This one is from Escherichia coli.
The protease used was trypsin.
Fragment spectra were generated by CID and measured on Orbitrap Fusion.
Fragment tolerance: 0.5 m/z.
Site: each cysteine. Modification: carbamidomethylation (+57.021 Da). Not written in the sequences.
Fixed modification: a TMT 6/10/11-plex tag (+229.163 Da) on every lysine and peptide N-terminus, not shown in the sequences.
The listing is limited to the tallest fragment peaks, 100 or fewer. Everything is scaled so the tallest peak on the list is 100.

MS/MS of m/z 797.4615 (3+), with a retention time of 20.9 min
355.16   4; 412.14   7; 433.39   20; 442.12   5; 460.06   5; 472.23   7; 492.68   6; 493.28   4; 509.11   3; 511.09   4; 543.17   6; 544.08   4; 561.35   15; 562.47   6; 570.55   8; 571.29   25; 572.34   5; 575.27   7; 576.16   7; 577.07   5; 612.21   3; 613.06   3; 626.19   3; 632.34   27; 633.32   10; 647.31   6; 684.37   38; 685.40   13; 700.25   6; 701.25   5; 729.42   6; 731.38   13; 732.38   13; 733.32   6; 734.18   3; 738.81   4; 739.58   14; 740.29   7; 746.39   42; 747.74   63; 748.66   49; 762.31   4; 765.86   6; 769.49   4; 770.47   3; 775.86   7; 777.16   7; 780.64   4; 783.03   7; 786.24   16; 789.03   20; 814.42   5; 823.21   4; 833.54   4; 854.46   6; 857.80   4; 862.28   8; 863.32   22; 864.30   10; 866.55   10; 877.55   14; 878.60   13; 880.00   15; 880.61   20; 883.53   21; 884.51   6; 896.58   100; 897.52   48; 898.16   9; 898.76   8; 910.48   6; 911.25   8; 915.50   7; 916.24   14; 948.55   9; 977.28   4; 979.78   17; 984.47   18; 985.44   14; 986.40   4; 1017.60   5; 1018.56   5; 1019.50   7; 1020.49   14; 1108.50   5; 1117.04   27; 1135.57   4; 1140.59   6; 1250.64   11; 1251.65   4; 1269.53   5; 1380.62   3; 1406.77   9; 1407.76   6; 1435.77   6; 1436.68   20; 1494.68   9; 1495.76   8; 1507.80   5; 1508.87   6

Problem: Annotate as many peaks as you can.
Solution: 433.39 is y2 +GK, 561.35 is y3 +Q, 632.34 is y4 +A, 746.39 is y5 +N, 883.53 is y6 +H, 984.47 is y7 +T, 1140.59 is y9 +GV, 1494.68 is y12 +PQE, 747.74 is y12++, 910.48 is y15++ +LLV, 472.23 is b2 +QN, 571.29 is b3 +V, 684.37 is b4 +L, 896.58 is b6 +LV, 1250.64 is b9 +PQE, 1406.77 is b11 +GV, 1507.80 is b12 +T, 880.00 is b14++ +HN, 915.50 is b15++ +A, 979.78 is b16++ +Q, 1380.62 is y11-NH3, 769.49 is a5, 562.47 is y3 M+1, 572.34 is b3 M+1, 633.32 is y4 M+1, 685.40 is b4 M+1, 884.51 is y6 M+1, 897.52 is b6 M+1, 985.44 is y7 M+1, 1407.76 is b11 M+1, 1495.76 is y12 M+1, 1508.87 is b12 M+1

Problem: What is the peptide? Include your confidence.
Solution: QNVLLVPQEGVTHNAQGK
Estimated probability: 99%

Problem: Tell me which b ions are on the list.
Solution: b2, b3, b4, b6, b9, b11, b12, b14, b15 and b16.

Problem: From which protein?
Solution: Multidrug resistance protein MdtE (mdtE, Q8X4L0), residues 299 to 316.

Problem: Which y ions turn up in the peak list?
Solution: y2, y3, y4, y5, y6, y7, y9, y12 and y15.

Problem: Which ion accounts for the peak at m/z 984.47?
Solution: mz=984.47; ion=y7; description=the last 7 residues (THNAQGK), charge 1+